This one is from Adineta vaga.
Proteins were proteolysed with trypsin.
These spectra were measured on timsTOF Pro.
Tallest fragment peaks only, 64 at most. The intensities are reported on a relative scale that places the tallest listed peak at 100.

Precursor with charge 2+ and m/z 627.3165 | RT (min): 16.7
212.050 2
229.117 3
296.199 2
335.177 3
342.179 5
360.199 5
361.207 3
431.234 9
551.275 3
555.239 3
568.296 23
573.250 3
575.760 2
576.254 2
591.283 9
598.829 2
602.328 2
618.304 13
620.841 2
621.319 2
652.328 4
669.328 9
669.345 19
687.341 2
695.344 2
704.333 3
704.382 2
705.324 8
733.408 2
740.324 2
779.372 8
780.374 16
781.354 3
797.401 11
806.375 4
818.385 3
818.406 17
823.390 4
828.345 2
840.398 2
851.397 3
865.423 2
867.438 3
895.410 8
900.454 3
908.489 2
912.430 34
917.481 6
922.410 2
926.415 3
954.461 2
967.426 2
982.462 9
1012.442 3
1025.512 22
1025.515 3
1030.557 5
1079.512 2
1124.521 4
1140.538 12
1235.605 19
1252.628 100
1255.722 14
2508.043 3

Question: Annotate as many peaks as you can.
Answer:
ion	m/z
b2	229.12
y6++	335.18
y3	360.20
y4	431.23
y5-NH3	551.28
y5	568.30
parent-H2O++	618.30
y6	669.35
y7-NH3	780.37
y7	797.40
b7-NH3	806.38
b7	823.39
y8-NH3	895.41
y8	912.43
y9	1025.51
b10	1079.51
y10	1140.54

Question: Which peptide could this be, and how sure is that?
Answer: IDIDQTHAANR
Probability: 99%